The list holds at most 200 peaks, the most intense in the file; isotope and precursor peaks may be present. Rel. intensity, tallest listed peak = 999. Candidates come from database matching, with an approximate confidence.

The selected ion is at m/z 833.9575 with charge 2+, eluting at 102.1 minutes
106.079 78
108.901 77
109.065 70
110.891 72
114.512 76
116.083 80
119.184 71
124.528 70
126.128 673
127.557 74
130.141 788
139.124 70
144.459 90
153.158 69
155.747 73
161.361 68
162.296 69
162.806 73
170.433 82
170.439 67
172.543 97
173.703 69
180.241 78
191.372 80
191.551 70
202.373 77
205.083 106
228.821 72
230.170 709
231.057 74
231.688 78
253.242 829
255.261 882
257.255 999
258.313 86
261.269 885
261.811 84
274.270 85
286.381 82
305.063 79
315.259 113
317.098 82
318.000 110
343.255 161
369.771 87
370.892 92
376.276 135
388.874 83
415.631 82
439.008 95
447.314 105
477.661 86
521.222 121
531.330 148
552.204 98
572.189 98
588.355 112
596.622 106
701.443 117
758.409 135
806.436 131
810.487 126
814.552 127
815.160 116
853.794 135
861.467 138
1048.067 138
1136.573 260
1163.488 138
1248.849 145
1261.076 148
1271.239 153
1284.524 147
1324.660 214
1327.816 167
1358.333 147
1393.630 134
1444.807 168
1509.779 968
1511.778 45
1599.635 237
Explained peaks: reporter ion at 130.141, intact tag at 230.170, reporter ion at 126.128, y8 at 1136.573, y10 at 1324.660, b1 at 343.255, b3 at 531.330, b6 at 861.467, y1 at 376.276, y5 at 806.436, b5 at 701.443, a1 at 315.259, b4 at 588.355, y2 at 447.314
Best match: [TMT6plex]-LSTGLC[Carbamidomethyl]ETEAK[TMT6plex]
Certainty: probable
Other contenders: nothing close
Modifications: a TMT 6/10/11-plex tag on the N-terminus, carbamidomethylation on C6 and a TMT 6/10/11-plex tag on K11 | Theoretical neutral mass: 1665.9013 Da | Mass error: -0.5 ppm | Explained intensity: 26% | Bonds covered: 7 of 10 | Neutral mass: 1665.900 Da

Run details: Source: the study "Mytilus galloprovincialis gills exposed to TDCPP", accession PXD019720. Organism: Mytilus galloprovincialis. Sample conditions: run type: fraction series; material: gills; mixed conditions: control, solvent control (acetone) and TDCPP 10 µg/L at 7 and 28 days; extract: high pH reversed-phase peptide fraction; fraction: fraction 4. enzyme=trypsin. The mass spectrometer used for acquisition was LTQ Orbitrap Elite.